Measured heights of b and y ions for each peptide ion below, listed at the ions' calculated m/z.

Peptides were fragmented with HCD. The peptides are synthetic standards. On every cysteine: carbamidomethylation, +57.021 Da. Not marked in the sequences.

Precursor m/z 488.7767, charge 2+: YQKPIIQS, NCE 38
106.050 | 50.63 <y1>
234.108 | 44.43 <y2>
292.129 | 100.00 <b2>
420.224 | 14.82 <b3>
517.277 | 18.52 <b4>
557.329 | 27.15 <y5>
630.361 | 70.36 <b5>
685.424 | 50.63 <y6>
743.445 | 19.75 <b6>

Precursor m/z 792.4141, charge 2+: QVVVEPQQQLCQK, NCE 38
147.113 | 8.00 <y1>
228.134 | 91.02 <b2>
275.171 | 9.00 <y2>
327.203 | 56.01 <b3>
426.271 | 5.00 <b4>
435.202 | 43.99 <y3>
515.261 | 15.00 <y8++>
548.286 | 37.01 <y4>
676.345 | 18.99 <y5>
804.403 | 23.00 <y6>
932.462 | 5.00 <y7>
1029.515 | 100.00 <y8>
1158.557 | 18.99 <y9>
1257.626 | 15.00 <y10>
1356.694 | 11.00 <y11>

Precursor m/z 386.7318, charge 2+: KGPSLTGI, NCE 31
132.102 | 100.00 <y1>
186.124 | 7.00 <b2>
189.123 | 81.01 <y2>
290.171 | 8.00 <y3>
370.208 | 27.00 <b4>
483.293 | 25.00 <b5>
584.340 | 21.00 <b6>
641.362 | 41.99 <b7>

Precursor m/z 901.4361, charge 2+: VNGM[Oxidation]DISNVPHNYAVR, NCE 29
175.119 | 7.00 <y1>
271.140 | 4.00 <b3>
274.187 | 2.00 <y2>
345.224 | 6.00 <y3>
418.175 | 2.00 <b4>
508.288 | 6.00 <y4>
533.202 | 5.00 <b5>
578.797 | 2.00 <y10++>
622.331 | 6.00 <y5>
635.339 | 2.00 <y11++>
646.286 | 2.00 <b6>
692.852 | 1.00 <y12++>
733.319 | 2.00 <b7>
759.390 | 4.00 <y6>
794.880 | 5.00 <y14++>
847.361 | 4.00 <b8>
851.902 | 5.00 <y15++>
856.442 | 100.00 <y7>
946.430 | 7.00 <b9>
955.511 | 9.00 <y8>
1069.554 | 9.00 <y9>
1156.586 | 27.00 <y10>
1269.670 | 5.00 <y11>
1384.697 | 5.00 <y12>

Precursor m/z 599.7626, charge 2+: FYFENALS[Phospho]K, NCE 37
147.113 | 62.99 <y1>
311.139 | 100.00 <b2>
314.111 | 16.00 <y2>
612.275 | 16.00 <y5>
888.386 | 21.00 <y7>
1051.450 | 9.00 <y8>

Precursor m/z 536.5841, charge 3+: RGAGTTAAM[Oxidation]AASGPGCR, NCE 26
175.119 | 2.00 <y1>
245.116 | 9.00 <y4++>
273.626 | 5.00 <y5++>
308.164 | 7.00 <b7++>
317.142 | 5.00 <y6++>
343.683 | 32.01 <b8++>
352.661 | 2.00 <y7++>
388.179 | 2.00 <y8++>
392.171 | 2.00 <y3>
417.200 | 100.00 <b9++>
443.236 | 2.00 <b5>
452.719 | 64.01 <b10++>
461.697 | 9.00 <y9++>
488.237 | 18.99 <b11++>
489.224 | 32.01 <y4>
497.216 | 4.00 <y10++>
531.753 | 9.00 <b12++>
544.284 | 7.00 <b6>
546.245 | 50.98 <y5>
560.264 | 2.00 <b13++>
615.321 | 25.00 <b7>
633.277 | 95.02 <y6>
686.358 | 50.00 <b8>
704.314 | 43.99 <y7>
775.352 | 35.01 <y8>
833.393 | 17.00 <b9>
904.431 | 12.00 <b10>
922.387 | 7.00 <y9>
975.468 | 4.00 <b11>
993.424 | 2.00 <y10>
1119.521 | 2.00 <b13>

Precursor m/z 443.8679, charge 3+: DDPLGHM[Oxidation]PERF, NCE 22
166.086 | 8.22 <y1>
231.061 | 19.18 <b2>
322.187 | 2.74 <y2>
328.114 | 2.74 <b3>
348.163 | 1.37 <y5++>
416.692 | 2.74 <y6++>
445.203 | 19.18 <y7++>
501.745 | 19.18 <y8++>
548.283 | 8.22 <y4>
550.271 | 100.00 <y9++>
695.318 | 1.37 <y5>

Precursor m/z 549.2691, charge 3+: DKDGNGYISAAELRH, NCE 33
156.077 | 46.00 <y1>
213.135 | 2.00 <y3++>
244.129 | 8.00 <b2>
277.656 | 3.00 <y4++>
312.178 | 4.00 <y2>
313.174 | 13.00 <y5++>
348.693 | 10.00 <y6++>
359.156 | 8.00 <b3>
375.656 | 3.00 <b7++>
392.209 | 18.99 <y7++>
416.178 | 2.00 <b4>
425.262 | 29.00 <y3>
448.751 | 5.00 <y8++>
475.714 | 5.00 <b9++>
530.221 | 4.00 <b5>
554.305 | 31.01 <y4>
558.793 | 2.00 <y10++>
587.242 | 16.00 <b6>
625.342 | 50.00 <y5>
644.326 | 2.00 <y12++>
696.379 | 34.01 <y6>
701.839 | 5.00 <y13++>
750.305 | 34.01 <b7>
783.411 | 100.00 <y7>
863.389 | 6.00 <b8>
896.495 | 15.00 <y8>
950.421 | 3.00 <b9>
1021.458 | 2.00 <b10>

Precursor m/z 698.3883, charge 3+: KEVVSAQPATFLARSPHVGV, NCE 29
118.086 | 28.56 <y1>
258.145 | 14.28 <b2>
274.176 | 14.28 <y3>
357.213 | 42.85 <b3>
456.282 | 28.56 <b4>
508.288 | 14.28 <y5>
614.351 | 14.28 <b6>
676.378 | 85.69 <y13++>
742.409 | 57.13 <b7>
775.926 | 28.56 <y15++>
793.438 | 42.85 <b15++>
819.442 | 100.00 <y16++>
822.458 | 42.85 <y8>
868.976 | 42.85 <y17++>
910.499 | 85.69 <b9>
918.510 | 57.13 <y18++>
935.542 | 28.56 <y9>
983.031 | 42.85 <y19++>
1082.611 | 28.56 <y10>
1183.658 | 14.28 <y11>
1351.748 | 42.85 <y13>

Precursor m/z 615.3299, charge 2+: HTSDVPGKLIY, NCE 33
182.081 | 18.01 <y1>
239.114 | 49.00 <b2>
295.165 | 20.00 <y2>
319.151 | 1.00 <b6++>
326.146 | 2.00 <b3>
411.709 | 5.00 <b8++>
441.173 | 31.01 <b4>
468.251 | 54.00 <b9++>
524.793 | 14.00 <b10++>
536.344 | 2.00 <y4>
540.241 | 100.00 <b5>
593.366 | 2.00 <y5>
637.294 | 4.00 <b6>
690.419 | 24.00 <y6>
694.315 | 26.00 <b7>
789.487 | 4.00 <y7>
822.410 | 30.00 <b8>
935.495 | 8.00 <b9>
991.546 | 6.00 <y9>
1092.594 | 4.00 <y10>

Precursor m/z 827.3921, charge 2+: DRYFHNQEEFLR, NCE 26
175.119 | 18.01 <y1>
272.135 | 6.00 <b2>
288.203 | 2.00 <y2>
435.199 | 2.00 <b3>
435.271 | 11.00 <y3>
536.762 | 3.00 <y8++>
545.739 | 2.00 <b8++>
564.314 | 9.00 <y4>
582.267 | 2.00 <b4>
610.260 | 7.00 <b9++>
683.794 | 8.00 <b10++>
691.828 | 3.00 <y10++>
693.357 | 1.00 <y5>
719.326 | 3.00 <b5>
740.336 | 3.00 <b11++>
769.879 | 100.00 <y11++>
821.415 | 3.00 <y6>
833.369 | 2.00 <b6>
935.458 | 4.00 <y7>
1072.517 | 3.00 <y8>
1090.470 | 4.00 <b8>
1219.513 | 6.00 <b9>
1366.581 | 2.00 <b10>
1382.649 | 5.00 <y10>
1479.665 | 5.00 <b11>